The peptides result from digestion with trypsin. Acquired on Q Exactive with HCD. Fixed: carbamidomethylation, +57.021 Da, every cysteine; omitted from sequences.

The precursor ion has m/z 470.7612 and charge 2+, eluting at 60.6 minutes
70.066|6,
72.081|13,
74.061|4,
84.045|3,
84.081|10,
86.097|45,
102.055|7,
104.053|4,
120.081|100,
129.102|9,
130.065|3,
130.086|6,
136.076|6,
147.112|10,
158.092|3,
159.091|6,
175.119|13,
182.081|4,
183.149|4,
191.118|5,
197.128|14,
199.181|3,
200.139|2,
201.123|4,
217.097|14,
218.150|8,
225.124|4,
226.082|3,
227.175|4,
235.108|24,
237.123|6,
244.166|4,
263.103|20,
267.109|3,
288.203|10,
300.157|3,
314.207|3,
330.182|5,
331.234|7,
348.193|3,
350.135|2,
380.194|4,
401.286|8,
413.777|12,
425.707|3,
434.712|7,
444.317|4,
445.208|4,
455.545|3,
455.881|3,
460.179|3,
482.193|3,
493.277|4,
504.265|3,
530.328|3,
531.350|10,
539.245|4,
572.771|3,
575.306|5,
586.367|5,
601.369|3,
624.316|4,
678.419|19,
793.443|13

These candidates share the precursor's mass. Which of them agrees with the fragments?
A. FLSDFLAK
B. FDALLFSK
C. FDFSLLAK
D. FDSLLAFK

Candidate C. b and y ions with a match: 5 for A, 4 for B, 8 for C and 5 for D.

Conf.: firm, 99%
Interpreted peaks: imm. F (120.081), imm. L/I (86.097), a2 (235.108), b2 (263.103), y6 (678.419), y7 (793.443), y1 (147.112), y5 (531.350), imm. K-NH3 (84.081), y1-H2O (129.102), y2 (218.150), y3 (331.234), y1-NH3 (130.086), int. FSL-H2O (330.182), int. LL (227.175), y2-NH3 (201.123), y4 (444.317), int. LL-CO (199.181), int. FSL (348.193), y3-NH3 (314.207), int. DFS (350.135), y2-H2O (200.139)